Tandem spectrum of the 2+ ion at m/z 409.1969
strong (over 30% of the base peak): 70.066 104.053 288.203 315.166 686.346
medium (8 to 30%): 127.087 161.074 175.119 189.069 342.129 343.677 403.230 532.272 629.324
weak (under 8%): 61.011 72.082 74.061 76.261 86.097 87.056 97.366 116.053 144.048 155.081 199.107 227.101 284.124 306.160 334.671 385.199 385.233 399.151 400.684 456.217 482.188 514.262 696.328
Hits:
* MGPEDIR, probability 0.99
PTMs: none
Chemical formula: C33H56N10O12S
Precursor mass error: -0.9 ppm
Bond coverage: 6 of 6
Protein match: Amidohydrolase (Pden_3916, A1B8Y8)
Matched peaks: imm(M) at 104.053, y_5++ at 315.166, y_2+ at 288.203, y_6+ at 686.346, imm(P) at 70.066, y_5+ at 629.324, y_4+ at 532.272, b_2+ at 189.069, y_6++ at 343.677, y_3+ at 403.230, y_1+ at 175.119, internal PED at 342.129, internal GP-CO at 127.087, a_2+ at 161.074, internal GP at 155.081, imm(L/I) at 86.097, internal PE-CO at 199.107, y_4-H2O+ at 514.262, internal PE at 227.101, internal GPED at 399.151, p-NH3++ at 400.684, y_5-H2O++ at 306.160, y_6-H2O++ at 334.671, internal GPE at 284.124

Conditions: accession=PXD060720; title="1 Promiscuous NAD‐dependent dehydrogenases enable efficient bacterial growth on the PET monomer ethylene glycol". Organism: Paracoccus denitrificans SD1. Sample details: material: cells. Protease used: trypsin. The measurements used Orbitrap Exploris 480 as the mass spectrometer and HCD for fragmentation.